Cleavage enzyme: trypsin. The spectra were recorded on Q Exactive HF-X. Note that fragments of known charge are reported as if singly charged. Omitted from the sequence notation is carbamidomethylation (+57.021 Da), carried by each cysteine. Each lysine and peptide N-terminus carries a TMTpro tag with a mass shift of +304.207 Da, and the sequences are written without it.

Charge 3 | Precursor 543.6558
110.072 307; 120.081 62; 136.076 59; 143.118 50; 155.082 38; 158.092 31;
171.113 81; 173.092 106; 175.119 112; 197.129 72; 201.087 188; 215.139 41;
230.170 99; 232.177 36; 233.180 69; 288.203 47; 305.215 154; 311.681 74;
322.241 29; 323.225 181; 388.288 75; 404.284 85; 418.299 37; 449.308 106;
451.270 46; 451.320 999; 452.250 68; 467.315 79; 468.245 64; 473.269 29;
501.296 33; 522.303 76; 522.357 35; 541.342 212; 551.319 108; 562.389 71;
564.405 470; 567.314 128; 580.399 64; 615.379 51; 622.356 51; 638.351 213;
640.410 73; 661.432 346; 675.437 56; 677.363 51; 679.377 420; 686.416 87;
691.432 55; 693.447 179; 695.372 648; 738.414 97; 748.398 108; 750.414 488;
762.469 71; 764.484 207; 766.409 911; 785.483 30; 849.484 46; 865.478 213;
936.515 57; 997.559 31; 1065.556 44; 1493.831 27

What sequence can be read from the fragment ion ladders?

A precursor at m/z 543.6558 with charge 3+ means a neutral mass of 1627.946 Da.

y-ion ladder, read starting at the C-terminus, from H2O plus a proton (19.018):
y1 451.320: +432.302 = K(+304.21)
y2 564.405: +113.085 = L/I
y3 693.447: +129.042 = E
y4 764.484: +71.037 = A
Whole peptide (MH+) minus the last y ion: 864.47 = unidentified residues

b ladder, read from the N-terminal end, beginning with a proton (1.007):
b1 468.245: +467.238 = M(+31.99) with the terminal +304.21
b2 567.314: +99.069 = V
b3 638.351: +71.037 = A
b4 695.372: +57.021 = G
b5 766.409: +71.037 = A
b6 865.478: +99.069 = V
b7 936.515: +71.037 = A
b8 1065.556: +129.041 = E
Last b -> MH+ - H2O (whole peptide): 545.39 = a gap that could be K(+304.21) + L/I

It matches M[Dioxidation]VAGAVAELK, which is 1627.946 Da by calculation. The masses do not tell L from I, so that choice is not read from the ladders.

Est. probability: 90%
Matched peaks:
mz,ion
143.118,VA-CO internal
171.113,VA internal
173.092,AE-CO internal
201.087,AE internal
305.215,intact tag
451.320,y1+
468.245,b1+
564.405,y2+
567.314,b2+
638.351,b3+
675.437,y3-H2O+
677.363,b4-H2O+
693.447,y3+
695.372,b4+
738.414,a5+
748.398,b5-H2O+
764.484,y4+
766.409,b5+
865.478,b6+
936.515,b7+
1065.556,b8+